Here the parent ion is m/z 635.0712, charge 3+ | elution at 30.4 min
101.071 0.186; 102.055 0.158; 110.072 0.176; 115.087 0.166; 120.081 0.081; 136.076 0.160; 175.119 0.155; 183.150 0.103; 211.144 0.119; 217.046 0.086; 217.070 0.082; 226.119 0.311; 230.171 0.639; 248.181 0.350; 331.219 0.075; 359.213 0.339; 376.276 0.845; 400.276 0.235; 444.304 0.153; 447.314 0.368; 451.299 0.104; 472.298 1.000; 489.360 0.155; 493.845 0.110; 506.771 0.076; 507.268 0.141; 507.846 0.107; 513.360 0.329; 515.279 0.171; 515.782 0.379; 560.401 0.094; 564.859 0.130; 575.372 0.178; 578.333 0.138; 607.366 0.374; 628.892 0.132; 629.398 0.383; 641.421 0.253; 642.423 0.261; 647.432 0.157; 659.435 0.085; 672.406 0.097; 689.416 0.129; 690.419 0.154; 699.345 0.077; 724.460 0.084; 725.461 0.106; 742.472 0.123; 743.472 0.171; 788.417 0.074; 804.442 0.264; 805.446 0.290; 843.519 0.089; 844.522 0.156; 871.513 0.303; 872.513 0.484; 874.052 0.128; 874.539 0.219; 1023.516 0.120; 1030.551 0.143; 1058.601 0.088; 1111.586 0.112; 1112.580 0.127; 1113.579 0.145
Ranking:
1) (+229.16)-K(+229.16)INSLNQSALK(+229.16) - 99%
Calculated monoisotopic mass: 1902.1871 Da; Explained intensity: 29%; Bonds covered: 7 of 10; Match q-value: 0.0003; Source protein: KIF-binding protein (Kifbp, Q4G074); Residues: 501-511; Measured neutral mass: 1902.192 Da; Order not shown by the fragments: K1-S4
Assigned peaks:
101.071 0.186 = imm Q; 102.055 0.158 = unknown; 110.072 0.176 = unknown; 115.087 0.166 = unknown; 120.081 0.081 = unknown; 136.076 0.160 = unknown; 175.119 0.155 = unknown; 183.150 0.103 = unknown; 211.144 0.119 = unknown; 217.046 0.086 = unknown; 217.070 0.082 = unknown; 226.119 0.311 = unknown; 230.171 0.639 = tag ion; 248.181 0.350 = unknown; 331.219 0.075 = unknown; 359.213 0.339 = unknown; 376.276 0.845 = y1; 400.276 0.235 = unknown; 444.304 0.153 = unknown; 447.314 0.368 = unknown; 451.299 0.104 = b4^2+; 472.298 1.000 = unknown; 489.360 0.155 = y2; 493.845 0.110 = unknown; 506.771 0.076 = unknown; 507.268 0.141 = unknown; 507.846 0.107 = b5^2+; 513.360 0.329 = unknown; 515.279 0.171 = unknown; 515.782 0.379 = unknown; 560.401 0.094 = y3; 564.859 0.130 = b6^2+; 575.372 0.178 = unknown; 578.333 0.138 = unknown; 607.366 0.374 = unknown; 628.892 0.132 = b7^2+; 629.398 0.383 = precursor-NH3^3+; 641.421 0.253 = unknown; 642.423 0.261 = unknown; 647.432 0.157 = y4; 659.435 0.085 = unknown; 672.406 0.097 = b8^2+; 689.416 0.129 = unknown; 690.419 0.154 = unknown; 699.345 0.077 = unknown; 724.460 0.084 = unknown; 725.461 0.106 = unknown; 742.472 0.123 = unknown; 743.472 0.171 = unknown; 788.417 0.074 = unknown; 804.442 0.264 = unknown; 805.446 0.290 = unknown; 843.519 0.089 = unknown; 844.522 0.156 = unknown; 871.513 0.303 = y6-H2O; 872.513 0.484 = y6-NH3; 874.052 0.128 = unknown; 874.539 0.219 = unknown; 1023.516 0.120 = unknown; 1030.551 0.143 = unknown; 1058.601 0.088 = unknown; 1111.586 0.112 = unknown; 1112.580 0.127 = unknown; 1113.579 0.145 = unknown

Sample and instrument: The material is from Rattus norvegicus. The sample: material: adenohypophysis; multiplexed conditions: negative control and GnRH (gonadorelin) treated. The digestion used trypsin. The mass spectrometer used was Q Exactive HF, with HCD as the fragmentation method.